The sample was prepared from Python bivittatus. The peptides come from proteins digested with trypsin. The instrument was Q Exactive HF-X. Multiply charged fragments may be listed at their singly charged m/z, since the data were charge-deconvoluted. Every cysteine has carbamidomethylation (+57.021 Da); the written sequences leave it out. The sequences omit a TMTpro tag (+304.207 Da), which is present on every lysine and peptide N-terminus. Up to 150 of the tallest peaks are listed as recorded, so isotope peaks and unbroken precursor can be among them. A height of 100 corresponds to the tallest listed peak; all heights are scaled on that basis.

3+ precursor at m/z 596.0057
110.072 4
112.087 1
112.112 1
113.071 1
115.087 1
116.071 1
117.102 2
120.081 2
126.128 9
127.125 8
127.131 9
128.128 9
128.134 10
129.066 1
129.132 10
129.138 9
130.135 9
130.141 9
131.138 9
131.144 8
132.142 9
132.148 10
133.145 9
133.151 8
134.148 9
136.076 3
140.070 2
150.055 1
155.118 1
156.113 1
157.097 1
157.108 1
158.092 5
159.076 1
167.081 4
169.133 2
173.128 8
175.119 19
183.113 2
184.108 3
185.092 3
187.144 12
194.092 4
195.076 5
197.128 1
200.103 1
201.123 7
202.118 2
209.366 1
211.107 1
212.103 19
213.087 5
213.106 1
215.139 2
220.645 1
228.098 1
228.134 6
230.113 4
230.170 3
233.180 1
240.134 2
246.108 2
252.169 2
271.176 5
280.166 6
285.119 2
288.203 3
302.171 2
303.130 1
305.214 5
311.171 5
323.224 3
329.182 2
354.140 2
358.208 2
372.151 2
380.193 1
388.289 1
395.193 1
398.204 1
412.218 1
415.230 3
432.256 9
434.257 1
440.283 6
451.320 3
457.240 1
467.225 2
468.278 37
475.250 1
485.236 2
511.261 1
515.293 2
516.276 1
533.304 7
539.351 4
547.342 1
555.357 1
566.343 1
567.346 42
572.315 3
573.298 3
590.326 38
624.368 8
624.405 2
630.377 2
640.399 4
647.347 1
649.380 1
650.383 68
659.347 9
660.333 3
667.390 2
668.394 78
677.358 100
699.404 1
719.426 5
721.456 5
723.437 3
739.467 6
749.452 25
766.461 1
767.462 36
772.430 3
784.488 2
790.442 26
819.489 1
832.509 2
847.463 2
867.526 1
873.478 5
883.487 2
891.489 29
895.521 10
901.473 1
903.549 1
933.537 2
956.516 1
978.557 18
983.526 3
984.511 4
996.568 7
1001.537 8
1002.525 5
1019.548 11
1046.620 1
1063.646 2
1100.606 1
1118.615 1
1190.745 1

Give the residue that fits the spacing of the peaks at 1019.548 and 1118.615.
A residue mass of 99.068, that of valine (V), matches the observed gap of 99.067.

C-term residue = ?
Arginine, R.

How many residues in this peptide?
It contains 14 residues.

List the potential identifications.
YVTVQTISGTGSLR
Conf.: 0.99
Also possible: none close

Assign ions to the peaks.
175.119 y1 +R, 288.203 y2 +L, 432.256 y4 +GS, 533.304 y5 +T, 590.326 y6 +G, 677.358 y7 +S, 790.442 y8 +I, 891.489 y9 +T, 1019.548 y10 +Q, 1118.615 y11 +V, 468.278 b1 +Y, 567.346 b2 +V, 668.394 b3 +T, 767.462 b4 +V, 895.521 b5 +Q, 996.568 b6 +T, 157.108 y1-H2O, 158.092 y1-NH3, 271.176 y2-NH3, 358.208 y3-NH3, 415.230 y4-NH3, 515.293 y5-H2O, 516.276 y5-NH3, 572.315 y6-H2O, 573.298 y6-NH3, 659.347 y7-H2O, 660.333 y7-NH3, 772.430 y8-H2O, 873.478 y9-H2O, 1001.537 y10-H2O, 1002.525 y10-NH3, 1100.606 y11-H2O, 650.383 b3-H2O, 749.452 b4-H2O, 978.557 b6-H2O, 440.283 a1, 539.351 a2, 640.399 a3, 739.467 a4, 867.526 a5, 159.076 GT internal, 173.128 VT-CO internal, 183.113 VT-H2O internal, 187.144 TI-CO internal, 197.128 TI-H2O internal, 201.123 VT internal, 202.118 QT-CO internal, 212.103 QT-H2O internal, 215.139 TI internal, 228.098 SGT-H2O internal, 228.134 VQ internal, 230.113 QT internal, 246.108 SGT internal, 302.171 TIS internal, 303.130 SGTG internal, 311.171 TVQ-H2O internal, 329.182 TVQ internal, 112.087 R-NH3 immonium, 136.076 Y immonium, 305.214 cleaved tag, 126.128 reporter, 127.125 reporter, 127.131 reporter, 128.128 reporter, 128.134 reporter, 129.132 reporter, 129.138 reporter, 130.135 reporter, 130.141 reporter, 131.138 reporter, 131.144 reporter, 132.142 reporter, 132.148 reporter, 133.145 reporter, 133.151 reporter, 134.148 reporter, 213.106 QT-H2O internal iso1

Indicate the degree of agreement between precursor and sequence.
Expected m/z 596.0058; deviation -0.2 ppm.

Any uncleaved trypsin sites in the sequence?
No site was missed.

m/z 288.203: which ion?
The peak at m/z 288.203 comes from y2, that is, the last 2 residues (LR), charge 1+.